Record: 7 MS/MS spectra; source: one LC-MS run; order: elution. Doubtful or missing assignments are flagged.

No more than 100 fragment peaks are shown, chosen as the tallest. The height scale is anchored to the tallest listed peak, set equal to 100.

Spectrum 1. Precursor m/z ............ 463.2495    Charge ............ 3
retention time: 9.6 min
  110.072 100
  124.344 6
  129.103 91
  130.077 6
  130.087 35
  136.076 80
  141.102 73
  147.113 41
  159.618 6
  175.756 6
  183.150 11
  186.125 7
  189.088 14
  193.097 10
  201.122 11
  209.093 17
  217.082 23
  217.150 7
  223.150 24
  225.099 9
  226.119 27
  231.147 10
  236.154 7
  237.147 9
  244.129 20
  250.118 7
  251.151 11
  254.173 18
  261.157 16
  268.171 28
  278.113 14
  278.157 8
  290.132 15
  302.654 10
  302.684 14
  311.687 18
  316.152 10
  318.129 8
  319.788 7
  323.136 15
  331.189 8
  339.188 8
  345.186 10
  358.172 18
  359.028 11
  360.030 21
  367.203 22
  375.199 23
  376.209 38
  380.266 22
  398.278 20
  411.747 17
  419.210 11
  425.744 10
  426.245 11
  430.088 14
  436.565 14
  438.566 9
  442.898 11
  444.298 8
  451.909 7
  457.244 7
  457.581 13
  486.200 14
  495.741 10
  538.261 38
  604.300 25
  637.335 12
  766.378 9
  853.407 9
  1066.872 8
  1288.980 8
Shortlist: {"(cam)-KVLHSEVYNNK": "45%", "K(cam)VLHSEVYNNK": "40%"}
Protein's organism: Salmo salar
Fragment ions (top candidate): 110.07: H immonium, 129.10: y1-H2O+, 130.09: y1-NH3+, 136.08: Y immonium, 147.11: y1+, 186.13: b1+, 189.09: SE-CO internal, 217.08: SE internal, 225.10: HS internal, 244.13: y2-NH3+, 250.12: YN-CO internal, 251.15: LH internal, 261.16: y2+, 268.17: b4++, 278.11: YN internal, 302.68: b5-H2O++, 311.69: b5++, 316.15: SEV internal, 358.17: y3-NH3+, 367.20: b6-H2O++, 375.20: y3+, 376.21: b6++, 380.27: b3-H2O+, 398.28: b3+, 425.74: b7++, 457.24: p-H2O+++, 457.58: p-NH3+++, 495.74: y8++, 538.26: y4+, 637.34: y5+, 766.38: y6+, 853.41: y7+

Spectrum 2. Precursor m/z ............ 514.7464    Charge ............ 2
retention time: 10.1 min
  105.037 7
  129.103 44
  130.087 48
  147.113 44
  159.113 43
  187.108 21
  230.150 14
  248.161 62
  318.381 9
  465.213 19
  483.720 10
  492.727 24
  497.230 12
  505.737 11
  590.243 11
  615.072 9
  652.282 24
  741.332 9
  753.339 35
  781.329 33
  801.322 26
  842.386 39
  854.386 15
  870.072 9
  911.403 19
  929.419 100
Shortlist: {"VSTNVEETK plus a sodium ion in place of a proton (+21.982 Da), site not determined": "90%"}
Protein's organism: Salmo salar
Fragment ions: 129.10: y1-H2O+, 130.09: y1-NH3+, 147.11: y1+, 159.11: a2+, 187.11: b2+, 230.15: y2-H2O+, 248.16: y2+, 465.21: y8++, 505.74: p-H2O++, 741.33: y6+, 753.34: a7+, 781.33: b7+, 842.39: y7+, 911.40: y8-H2O+, 929.42: y8+

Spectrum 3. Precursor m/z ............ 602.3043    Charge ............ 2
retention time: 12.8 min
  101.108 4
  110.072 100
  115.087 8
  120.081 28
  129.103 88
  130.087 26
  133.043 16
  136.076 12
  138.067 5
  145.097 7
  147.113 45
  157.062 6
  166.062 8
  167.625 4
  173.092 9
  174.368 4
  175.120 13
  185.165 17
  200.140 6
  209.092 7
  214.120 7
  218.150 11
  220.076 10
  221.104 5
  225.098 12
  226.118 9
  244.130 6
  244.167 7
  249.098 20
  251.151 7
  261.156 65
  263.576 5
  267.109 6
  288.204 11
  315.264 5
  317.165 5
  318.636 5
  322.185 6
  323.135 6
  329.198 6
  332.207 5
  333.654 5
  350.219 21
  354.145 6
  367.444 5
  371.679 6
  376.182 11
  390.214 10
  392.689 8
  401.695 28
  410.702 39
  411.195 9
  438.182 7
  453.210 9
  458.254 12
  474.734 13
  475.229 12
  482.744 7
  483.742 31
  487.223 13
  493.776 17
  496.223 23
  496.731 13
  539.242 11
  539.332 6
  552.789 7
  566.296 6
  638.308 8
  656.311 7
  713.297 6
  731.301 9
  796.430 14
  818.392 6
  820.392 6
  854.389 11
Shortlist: {"VLHSEVYN(deam)NK": "95%"}
Calculated mass: 1202.5932 Da
Precursor error: +0.7 ppm
Backbone bonds with an ion: 7 of 9
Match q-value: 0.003
Protein's organism: Salmo salar
Fragment ions: 101.11: K immonium, 110.07: H immonium, 129.10: y1-H2O+, 130.09: y1-NH3+, 136.08: Y immonium, 147.11: y1+, 185.17: a2+, 244.13: y2-NH3+, 261.16: y2+, 332.21: b3-H2O+, 350.22: b3+, 376.18: y3+, 453.21: HSEV internal, 487.22: y8-H2O++, 496.22: y8++, 539.24: y4+, 566.30: b5+, 638.31: y5+, 854.39: y7+

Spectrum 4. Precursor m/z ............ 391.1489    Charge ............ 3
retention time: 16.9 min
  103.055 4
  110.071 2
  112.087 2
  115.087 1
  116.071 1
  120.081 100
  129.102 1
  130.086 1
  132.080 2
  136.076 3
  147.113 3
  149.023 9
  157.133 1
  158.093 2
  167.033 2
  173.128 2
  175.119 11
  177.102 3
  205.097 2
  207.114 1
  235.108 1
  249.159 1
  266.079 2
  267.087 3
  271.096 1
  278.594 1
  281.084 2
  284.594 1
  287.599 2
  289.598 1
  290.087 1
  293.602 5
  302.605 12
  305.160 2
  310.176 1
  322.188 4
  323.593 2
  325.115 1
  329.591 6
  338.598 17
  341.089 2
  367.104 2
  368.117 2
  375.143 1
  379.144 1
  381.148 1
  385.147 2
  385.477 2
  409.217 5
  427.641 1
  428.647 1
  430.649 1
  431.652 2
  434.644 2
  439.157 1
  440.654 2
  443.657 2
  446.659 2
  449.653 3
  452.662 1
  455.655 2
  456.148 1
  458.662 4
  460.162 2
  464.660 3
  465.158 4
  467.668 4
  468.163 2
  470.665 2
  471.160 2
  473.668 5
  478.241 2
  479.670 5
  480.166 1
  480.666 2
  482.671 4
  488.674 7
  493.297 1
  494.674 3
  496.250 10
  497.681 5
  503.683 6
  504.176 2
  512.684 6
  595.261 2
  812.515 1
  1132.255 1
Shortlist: {"FGSSGSDSSFR, carrying a calcium ion in place of two protons (+37.947 Da) at an undetermined site": "90%"}
Fragment ions: 112.09: R-NH3 immonium, 120.08: F immonium, 158.09: y1-NH3+, 175.12: y1+, 177.10: a2+, 205.10: b2+, 207.11: SF-CO internal, 235.11: SF internal, 305.16: y2-NH3+, 322.19: y2+, 325.12: y5++, 385.15: p-H2O+++, 385.48: p-NH3+++, 409.22: y3+, 431.65: y8-H2O++, 440.65: y8++, 478.24: y4-H2O+, 496.25: y4+, 503.68: y10-H2O++, 504.18: y10-NH3++, 512.68: y10++

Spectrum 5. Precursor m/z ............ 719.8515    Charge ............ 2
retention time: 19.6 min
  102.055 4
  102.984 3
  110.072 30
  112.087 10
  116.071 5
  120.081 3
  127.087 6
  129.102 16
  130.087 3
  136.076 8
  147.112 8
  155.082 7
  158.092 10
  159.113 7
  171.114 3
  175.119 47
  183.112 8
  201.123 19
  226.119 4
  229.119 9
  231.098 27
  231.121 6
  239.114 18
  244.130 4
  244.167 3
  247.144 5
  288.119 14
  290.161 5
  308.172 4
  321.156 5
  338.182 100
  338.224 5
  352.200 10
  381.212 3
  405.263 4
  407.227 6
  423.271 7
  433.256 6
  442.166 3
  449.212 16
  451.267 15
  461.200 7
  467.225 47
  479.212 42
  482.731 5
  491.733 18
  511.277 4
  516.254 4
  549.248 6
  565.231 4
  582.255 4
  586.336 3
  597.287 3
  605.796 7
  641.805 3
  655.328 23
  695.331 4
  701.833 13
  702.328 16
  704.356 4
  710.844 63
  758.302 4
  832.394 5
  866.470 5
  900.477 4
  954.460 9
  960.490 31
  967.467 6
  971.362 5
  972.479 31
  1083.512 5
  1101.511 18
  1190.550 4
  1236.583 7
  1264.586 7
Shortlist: {"EVLDKHIDEYR, carrying a sodium ion in place of a proton (+21.982 Da) at an undetermined site": "90%"}
Protein's organism: Salmo salar
Fragment ions: 102.06: a1+, 110.07: H immonium, 112.09: R-NH3 immonium, 136.08: Y immonium, 158.09: y1-NH3+, 175.12: y1+, 201.12: a2+, 229.12: b2+, 321.16: y2-NH3+, 338.18: y2+, 449.21: y3-H2O+, 461.20: b4-H2O+, 467.23: y3+, 479.21: b4+, 516.25: LD(na)KH internal, 549.25: y8++, 565.23: y4-NH3+, 582.26: y4+, 597.29: y9-NH3++, 605.80: y9++, 655.33: y10++, 695.33: y5+, 710.84: p-H2O++, 832.39: y6+, 954.46: b8-H2O+, 960.49: y7+, 972.48: b8+, 1083.51: b9-H2O+, 1101.51: b9+, 1236.58: a10+, 1264.59: b10+

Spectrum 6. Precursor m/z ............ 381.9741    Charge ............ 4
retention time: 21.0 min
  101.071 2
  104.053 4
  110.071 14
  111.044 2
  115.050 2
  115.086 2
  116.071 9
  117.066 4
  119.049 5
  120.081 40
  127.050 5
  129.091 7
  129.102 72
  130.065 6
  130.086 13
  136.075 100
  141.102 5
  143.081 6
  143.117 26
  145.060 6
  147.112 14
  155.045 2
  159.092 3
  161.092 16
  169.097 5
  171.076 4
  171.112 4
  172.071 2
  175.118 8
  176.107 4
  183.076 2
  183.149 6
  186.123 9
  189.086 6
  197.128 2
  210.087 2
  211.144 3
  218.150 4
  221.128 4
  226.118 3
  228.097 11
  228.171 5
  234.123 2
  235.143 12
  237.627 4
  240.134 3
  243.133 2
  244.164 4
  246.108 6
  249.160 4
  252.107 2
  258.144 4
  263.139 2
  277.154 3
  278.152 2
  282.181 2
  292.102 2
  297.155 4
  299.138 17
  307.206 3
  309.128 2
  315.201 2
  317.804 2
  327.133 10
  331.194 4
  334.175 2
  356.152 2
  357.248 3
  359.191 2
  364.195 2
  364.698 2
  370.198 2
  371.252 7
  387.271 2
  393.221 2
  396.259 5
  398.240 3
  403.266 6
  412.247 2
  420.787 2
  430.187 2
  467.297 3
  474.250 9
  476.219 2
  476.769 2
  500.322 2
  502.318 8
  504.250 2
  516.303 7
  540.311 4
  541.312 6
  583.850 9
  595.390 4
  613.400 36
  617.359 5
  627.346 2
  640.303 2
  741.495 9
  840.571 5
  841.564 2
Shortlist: {"TSGLYYVKPLK(cam)AK": "90%"}
Calculated mass: 1523.8712 Da
Precursor error: -2.5 ppm
Backbone bonds with an ion: 10 of 12
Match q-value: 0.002
Protein's organism: Salmo salar
Fragment ions: 129.10: y1-H2O+, 130.09: y1-NH3+, 136.08: Y immonium, 147.11: y1+, 161.09: a2+, 171.08: b2-H2O+, 189.09: b2+, 218.15: y2+, 228.10: b3-H2O+, 240.13: SGL-H2O internal, 246.11: b3+, 258.14: SGL internal, 307.21: y5++, 334.18: GLY internal, 359.19: b4+, 371.25: y6++, 396.26: PLK(cam) internal, 403.27: y3+, 420.79: y7++, 467.30: PLK(cam)A internal, 502.32: y8++, 504.25: b5-H2O+, 583.85: y9++, 613.40: y5+, 741.50: y6+, 840.57: y7+

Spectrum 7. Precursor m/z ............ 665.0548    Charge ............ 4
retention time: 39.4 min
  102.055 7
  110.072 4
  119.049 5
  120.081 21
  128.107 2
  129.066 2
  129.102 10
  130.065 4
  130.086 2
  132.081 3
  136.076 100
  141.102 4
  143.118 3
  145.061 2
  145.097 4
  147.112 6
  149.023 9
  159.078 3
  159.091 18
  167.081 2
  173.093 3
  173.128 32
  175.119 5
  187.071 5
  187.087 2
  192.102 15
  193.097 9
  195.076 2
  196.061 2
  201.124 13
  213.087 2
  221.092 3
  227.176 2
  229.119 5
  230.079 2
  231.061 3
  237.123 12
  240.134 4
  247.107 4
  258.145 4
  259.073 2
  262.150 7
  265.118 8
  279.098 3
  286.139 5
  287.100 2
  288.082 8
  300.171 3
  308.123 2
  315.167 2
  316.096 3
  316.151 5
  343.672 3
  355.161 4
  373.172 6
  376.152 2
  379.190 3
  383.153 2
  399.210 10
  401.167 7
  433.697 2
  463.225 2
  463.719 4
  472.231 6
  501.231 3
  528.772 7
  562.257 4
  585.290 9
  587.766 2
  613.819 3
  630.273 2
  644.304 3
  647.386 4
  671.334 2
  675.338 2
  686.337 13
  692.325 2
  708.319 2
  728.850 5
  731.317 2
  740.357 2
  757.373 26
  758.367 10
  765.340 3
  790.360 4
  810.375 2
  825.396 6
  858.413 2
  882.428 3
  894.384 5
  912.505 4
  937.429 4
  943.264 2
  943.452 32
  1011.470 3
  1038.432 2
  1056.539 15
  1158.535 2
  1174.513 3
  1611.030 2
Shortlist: {"YTEKDAGESGYDN(deam)GIIWATWHSR": "98%"}
Calculated mass: 2656.1830 Da
Precursor error: +2.7 ppm
Backbone bonds with an ion: 16 of 22
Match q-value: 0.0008
Fragment ions: 102.06: E immonium, 110.07: H immonium, 129.07: AG internal, 136.08: Y immonium, 145.06: SG internal, 145.10: AT-CO internal, 159.08: DA-CO internal, 159.09: W immonium, 173.09: AT internal, 175.12: y1+, 187.07: DA internal, 193.10: GY-CO internal, 221.09: GY internal, 227.18: II internal, 231.06: DN(deam) internal, 237.12: a2+, 240.13: EK-H2O internal, 247.11: b2-H2O+, 258.15: EK internal, 262.15: y2+, 265.12: b2+, 279.10: YD internal, 286.14: N(deam)GI internal, 288.08: DN(deam)G internal, 300.17: IW internal, 308.12: SGY internal, 315.17: KDA internal, 343.67: y5++, 355.16: EKD-H2O internal, 373.17: EKD internal, 376.15: b3-H2O+, 379.19: y6++, 399.21: y3+, 401.17: DN(deam)GI internal, 463.23: y7-H2O++, 463.72: y7-NH3++, 472.23: y7++, 528.77: y8++, 585.29: y4+, 613.82: y10++, 671.33: y11++, 686.34: y5+, 708.32: b6+, 728.85: y12++, 757.37: y6+, 765.34: b7+, 810.38: y13++, 894.38: b8+, 943.45: y7+, 1038.43: b10+, 1056.54: y8+

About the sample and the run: The sample was sourced from Salmo salar. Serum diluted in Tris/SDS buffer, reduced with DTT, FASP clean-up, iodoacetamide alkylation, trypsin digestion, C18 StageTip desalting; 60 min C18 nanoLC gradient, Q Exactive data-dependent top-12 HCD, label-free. Conditions of this sample: material: blood serum. The protease used was trypsin. Mass spectrometer Q Exactive, fragmentation HCD.